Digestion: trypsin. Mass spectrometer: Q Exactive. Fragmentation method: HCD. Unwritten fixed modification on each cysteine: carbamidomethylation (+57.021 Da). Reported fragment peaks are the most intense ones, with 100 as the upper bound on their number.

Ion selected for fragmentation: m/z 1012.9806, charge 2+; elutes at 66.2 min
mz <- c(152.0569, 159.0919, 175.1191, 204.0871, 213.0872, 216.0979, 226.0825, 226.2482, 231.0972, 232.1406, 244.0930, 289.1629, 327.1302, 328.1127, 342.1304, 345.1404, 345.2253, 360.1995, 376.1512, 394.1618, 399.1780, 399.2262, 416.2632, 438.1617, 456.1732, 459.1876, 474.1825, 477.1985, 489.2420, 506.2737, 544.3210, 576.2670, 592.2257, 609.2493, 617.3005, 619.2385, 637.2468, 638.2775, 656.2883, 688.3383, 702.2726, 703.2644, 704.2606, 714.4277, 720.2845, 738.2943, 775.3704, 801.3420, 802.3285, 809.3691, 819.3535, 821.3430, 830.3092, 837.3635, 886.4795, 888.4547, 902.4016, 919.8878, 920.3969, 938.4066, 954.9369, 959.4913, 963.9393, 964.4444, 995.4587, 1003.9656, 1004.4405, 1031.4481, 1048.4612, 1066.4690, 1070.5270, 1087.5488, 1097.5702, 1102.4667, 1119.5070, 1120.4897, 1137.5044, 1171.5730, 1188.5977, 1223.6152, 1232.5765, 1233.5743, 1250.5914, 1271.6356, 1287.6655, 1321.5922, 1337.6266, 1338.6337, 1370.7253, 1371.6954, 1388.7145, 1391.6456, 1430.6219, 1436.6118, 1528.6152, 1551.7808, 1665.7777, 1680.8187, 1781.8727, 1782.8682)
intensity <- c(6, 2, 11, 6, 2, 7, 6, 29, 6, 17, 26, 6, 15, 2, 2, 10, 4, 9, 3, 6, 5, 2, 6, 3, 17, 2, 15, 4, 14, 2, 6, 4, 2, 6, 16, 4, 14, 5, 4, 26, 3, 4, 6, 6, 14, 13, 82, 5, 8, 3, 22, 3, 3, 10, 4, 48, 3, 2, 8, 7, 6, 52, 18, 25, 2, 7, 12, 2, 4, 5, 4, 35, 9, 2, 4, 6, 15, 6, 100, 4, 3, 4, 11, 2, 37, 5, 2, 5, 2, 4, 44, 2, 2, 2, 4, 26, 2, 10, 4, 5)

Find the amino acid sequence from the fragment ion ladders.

The precursor at m/z 1012.9806, charge 2+, has a neutral mass of 2023.947 Da.

Start at 19.018 (water plus a proton) and follow the y series from the C-terminus:
y1 175.1191: +156.1013 = R
y2 289.1629: +114.0438 = N
y3 360.1995: +71.0366 = A
y4 489.2420: +129.0425 = E
y5 617.3005: +128.0585 = Q
y6 688.3383: +71.0378 = A
y7 775.3704: +87.0321 = S
y8 888.4547: +113.0843 = L/I
y9 959.4913: +71.0366 = A
y10 1087.5488: +128.0575 = Q
y11 1188.5977: +101.0489 = T
y12 1287.6655: +99.0678 = V
y13 1388.7145: +101.0490 = T
y14 1551.7808: +163.0663 = Y
y15 1680.8187: +129.0379 = E
y16 1781.8727: +101.0540 = T
Remainder from the last y ion to MH+: 243.08 = a gap, perhaps D + Q, or E + N, or G + W

The b ions, taken from the N-terminus, build up from a proton (1.007):
b2 244.0930: +243.0857 = a gap, perhaps D + Q, or E + N, or G + W
b3 345.1404: +101.0474 = T
b4 474.1825: +129.0421 = E
b5 637.2468: +163.0643 = Y
b6 738.2943: +101.0475 = T
b7 837.3635: +99.0692 = V
b8 938.4066: +101.0431 = T
b9 1066.4690: +128.0624 = Q
b10 1137.5044: +71.0354 = A
b11 1250.5914: +113.0870 = L/I
b12 1337.6266: +87.0352 = S

Combined: [gap 243.0857]TEYTVTQALSAQEANR. These steps give only the mass of each gap. Any L could be I.

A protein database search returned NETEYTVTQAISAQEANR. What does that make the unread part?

NE accounts for the 243.0857 gap (calc. 243.086).
Peptide mass: 2023.945 Da (calculated).

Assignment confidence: 0.95
Fragment matches: 175.1191 (y1) | 213.0872 (internal ET-H2O) | 216.0979 (a2) | 226.0825 (b2-H2O) | 231.0972 (internal ET) | 244.0930 (b2) | 289.1629 (y2) | 327.1302 (b3-H2O) | 328.1127 (b3-NH3) | 345.1404 (b3) | 360.1995 (y3) | 376.1512 (internal TEY-H2O) | 394.1618 (internal TEY) | 456.1732 (b4-H2O) | 474.1825 (b4) | 489.2420 (y4) | 609.2493 (a5) | 617.3005 (y5) | 619.2385 (b5-H2O) | 637.2468 (b5) | 688.3383 (y6) | 720.2845 (b6-H2O) | 738.2943 (b6) | 775.3704 (y7) | 809.3691 (a7) | 819.3535 (b7-H2O) | 837.3635 (b7) | 888.4547 (y8) | 920.3969 (b8-H2O) | 938.4066 (b8) | 959.4913 (y9) | 1048.4612 (b9-H2O) | 1066.4690 (b9) | 1070.5270 (y10-NH3) | 1087.5488 (y10) | 1120.4897 (b10-NH3) | 1137.5044 (b10) | 1171.5730 (y11-NH3) | 1188.5977 (y11) | 1232.5765 (b11-H2O) | 1233.5743 (b11-NH3) | 1250.5914 (b11) | 1287.6655 (y12) | 1337.6266 (b12) | 1371.6954 (y13-NH3) | 1388.7145 (y13) | 1391.6456 (b13-NH3) | 1551.7808 (y14) | 1680.8187 (y15) | 1781.8727 (y16) | 1782.8682 (y16 13C)